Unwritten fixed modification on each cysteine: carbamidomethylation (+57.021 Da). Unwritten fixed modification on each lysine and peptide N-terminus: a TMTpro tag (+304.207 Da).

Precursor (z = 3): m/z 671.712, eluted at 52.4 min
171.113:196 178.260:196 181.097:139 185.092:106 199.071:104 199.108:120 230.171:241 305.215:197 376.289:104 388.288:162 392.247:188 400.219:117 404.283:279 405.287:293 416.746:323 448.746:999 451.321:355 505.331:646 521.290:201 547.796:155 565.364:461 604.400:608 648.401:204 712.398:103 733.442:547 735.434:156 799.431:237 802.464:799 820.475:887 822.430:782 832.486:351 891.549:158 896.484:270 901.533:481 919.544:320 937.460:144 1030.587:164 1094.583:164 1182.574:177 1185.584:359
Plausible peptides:
1. SLVESVPTPSM(+15.99)NK - very strong
Mods: oxidation on M11
Calculated monoisotopic mass: 2012.1109 Da
Explained intensity: 76%
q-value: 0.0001
Measured neutral mass: 2012.114 Da
Ion assignments:
ion	m/z
internal PT-CO	171.113
internal PT-H2O	181.097
internal PS	185.092
internal PT	199.108
tag ion	305.215
b(1)	392.247
y(4)^2+	400.219
y(5)-CH4SO^2+	416.746
y(5)^2+	448.746
y(1)	451.321
b(2)	505.331
y(7)^2+	547.796
y(2)	565.364
b(3)	604.400
y(3)-CH4SO	648.401
y(3)	712.398
b(4)	733.442
y(4)-CH4SO	735.434
y(4)	799.431
b(5)-H2O	802.464
b(5)	820.475
y(5)-CH4SO	832.486
a(6)	891.549
y(5)	896.484
b(6)-H2O	901.533
b(6)	919.544
y(7)-CH4SO	1030.587
y(7)	1094.583

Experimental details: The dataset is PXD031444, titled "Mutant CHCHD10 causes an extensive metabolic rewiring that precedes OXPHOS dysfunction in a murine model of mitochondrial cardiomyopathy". The sample was prepared from Mus musculus. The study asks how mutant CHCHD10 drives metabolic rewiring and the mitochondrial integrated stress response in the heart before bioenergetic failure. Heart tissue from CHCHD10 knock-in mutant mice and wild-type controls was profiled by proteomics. The sample: material: heart. Proteolysis was carried out with trypsin. MS2 spectra: HCD, acquired on Orbitrap Fusion Lumos.